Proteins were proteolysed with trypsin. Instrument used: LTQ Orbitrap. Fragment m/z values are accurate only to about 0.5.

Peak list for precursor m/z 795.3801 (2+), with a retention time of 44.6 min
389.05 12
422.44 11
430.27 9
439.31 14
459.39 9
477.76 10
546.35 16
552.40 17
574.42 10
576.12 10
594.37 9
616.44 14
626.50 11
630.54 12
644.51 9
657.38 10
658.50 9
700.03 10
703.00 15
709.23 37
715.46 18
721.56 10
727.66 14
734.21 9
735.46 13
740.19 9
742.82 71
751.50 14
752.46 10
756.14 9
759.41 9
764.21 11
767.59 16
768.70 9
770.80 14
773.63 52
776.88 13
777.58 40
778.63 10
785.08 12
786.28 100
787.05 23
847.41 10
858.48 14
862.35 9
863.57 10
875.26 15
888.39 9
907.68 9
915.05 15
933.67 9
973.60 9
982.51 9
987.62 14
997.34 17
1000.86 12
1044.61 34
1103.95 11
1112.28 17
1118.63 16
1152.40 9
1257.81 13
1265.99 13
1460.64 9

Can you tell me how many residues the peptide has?
The peptide has 14 residues.

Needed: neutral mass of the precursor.
1588.746 Da, where the mass equals 2 times (m/z − 1.00728).

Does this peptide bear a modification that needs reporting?
Yes. What should be reported: carbamidomethylation on C3 and a heavy SILAC label on K14.

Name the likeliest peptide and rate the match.
TAC(+57.02)NVEEAYINTAK(+6.02)
Confidence: 0.99
Competing matches: none

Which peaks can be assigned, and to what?
| m/z | ion |
|---|---|
| 430.27 | b4-NH3 |
| 439.31 | y4 |
| 546.35 | b5 |
| 552.40 | y5 |
| 657.38 | b6-H2O |
| 709.23 | y12++ |
| 715.46 | y6 |
| 875.26 | b8 |
| 1044.61 | y9 |
| 1257.81 | y11 |